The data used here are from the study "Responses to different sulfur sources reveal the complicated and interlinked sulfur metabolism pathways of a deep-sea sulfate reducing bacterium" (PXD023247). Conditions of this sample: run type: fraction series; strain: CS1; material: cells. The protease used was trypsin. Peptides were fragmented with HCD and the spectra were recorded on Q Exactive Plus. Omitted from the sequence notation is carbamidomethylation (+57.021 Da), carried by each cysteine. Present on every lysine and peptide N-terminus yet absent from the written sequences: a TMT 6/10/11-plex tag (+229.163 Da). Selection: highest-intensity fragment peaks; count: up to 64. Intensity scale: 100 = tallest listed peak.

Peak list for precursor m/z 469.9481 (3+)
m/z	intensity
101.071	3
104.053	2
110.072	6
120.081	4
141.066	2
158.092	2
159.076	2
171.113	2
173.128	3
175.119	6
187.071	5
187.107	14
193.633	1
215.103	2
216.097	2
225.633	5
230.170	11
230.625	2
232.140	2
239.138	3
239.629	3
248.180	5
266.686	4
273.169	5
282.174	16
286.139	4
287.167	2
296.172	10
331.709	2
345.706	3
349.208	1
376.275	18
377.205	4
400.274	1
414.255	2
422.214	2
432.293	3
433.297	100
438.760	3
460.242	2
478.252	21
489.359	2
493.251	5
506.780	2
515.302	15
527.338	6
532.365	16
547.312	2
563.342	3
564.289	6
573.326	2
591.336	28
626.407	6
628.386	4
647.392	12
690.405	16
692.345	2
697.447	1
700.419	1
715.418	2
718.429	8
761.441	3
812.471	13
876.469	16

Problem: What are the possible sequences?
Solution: M[Oxidation]TLVADVGK, 99%

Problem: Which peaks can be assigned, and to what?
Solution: 433.30 is y2; 591.34 is b3; 478.25 is b2; 376.28 is y1; 876.47 is b6; 532.37 is y3; 690.41 is b4; 187.11 is int DV-CO; 812.47 is b6-CH4SO; 647.39 is y4; 230.17 is intact tag; 718.43 is y5; 527.34 is b3-CH4SO; 626.41 is b4-CH4SO; 273.17 is y6+++; 187.07 is int AD; 286.14 is int VAD; 377.21 is b1; 266.69 is y3++; 761.44 is b5; 563.34 is a3; 215.10 is int DV; 171.11 is int VA; 414.26 is b2-CH4SO; 159.08 is int AD-CO; 460.24 is b2-H2O; 104.05 is Imm-M; 573.33 is b3-H2O; 700.42 is y5-H2O; 349.21 is a1; 697.45 is b5-CH4SO